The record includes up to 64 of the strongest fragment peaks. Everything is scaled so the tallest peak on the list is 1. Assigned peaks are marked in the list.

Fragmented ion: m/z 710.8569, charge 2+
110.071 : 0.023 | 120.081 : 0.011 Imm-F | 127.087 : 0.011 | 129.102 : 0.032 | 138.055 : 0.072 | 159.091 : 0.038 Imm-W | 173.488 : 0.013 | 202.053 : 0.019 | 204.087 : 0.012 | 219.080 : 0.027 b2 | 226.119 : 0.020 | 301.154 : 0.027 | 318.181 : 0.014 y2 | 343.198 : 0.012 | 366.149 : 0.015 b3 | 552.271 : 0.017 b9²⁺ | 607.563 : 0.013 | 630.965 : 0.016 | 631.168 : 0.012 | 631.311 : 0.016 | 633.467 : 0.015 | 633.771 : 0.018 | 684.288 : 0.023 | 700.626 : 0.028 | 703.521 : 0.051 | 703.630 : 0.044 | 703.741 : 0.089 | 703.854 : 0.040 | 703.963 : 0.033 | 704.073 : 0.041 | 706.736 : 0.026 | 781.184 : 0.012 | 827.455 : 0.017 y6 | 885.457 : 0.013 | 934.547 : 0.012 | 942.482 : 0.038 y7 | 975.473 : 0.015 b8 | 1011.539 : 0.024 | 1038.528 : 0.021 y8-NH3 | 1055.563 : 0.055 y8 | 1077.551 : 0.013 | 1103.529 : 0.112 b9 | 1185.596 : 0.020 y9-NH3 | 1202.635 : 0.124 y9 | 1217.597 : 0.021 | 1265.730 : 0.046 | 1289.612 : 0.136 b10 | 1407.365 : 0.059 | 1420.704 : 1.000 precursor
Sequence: AM[Oxidation]FLDRPQQWL - very high
Modified residues: oxidation on M2
Molecular formula: C65H97N17O17S
Calculated monoisotopic mass: 1419.6969 Da
Precursor error: +1.6 ppm
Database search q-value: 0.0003
Taxon: Homo sapiens
Neutral mass: 1419.699 Da
Residues whose order the peaks leave open: A1-M2, R6-Q8

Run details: The sample was sourced from Homo sapiens. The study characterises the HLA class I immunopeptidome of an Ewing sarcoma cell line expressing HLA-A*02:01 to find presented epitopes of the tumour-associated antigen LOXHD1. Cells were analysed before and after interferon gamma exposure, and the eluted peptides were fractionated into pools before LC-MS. Sample details: run type: fraction series; strain: SK-N-MC expressing HLA-A*02:01; material: cells; health: Ewing sarcoma; treatment: untreated; extract: HLA class I peptides (bb7.2 immunoprecipitation); fraction: 6. The peptides under study were measured in the absence of a protease digestion step. Recorded on Orbitrap Fusion.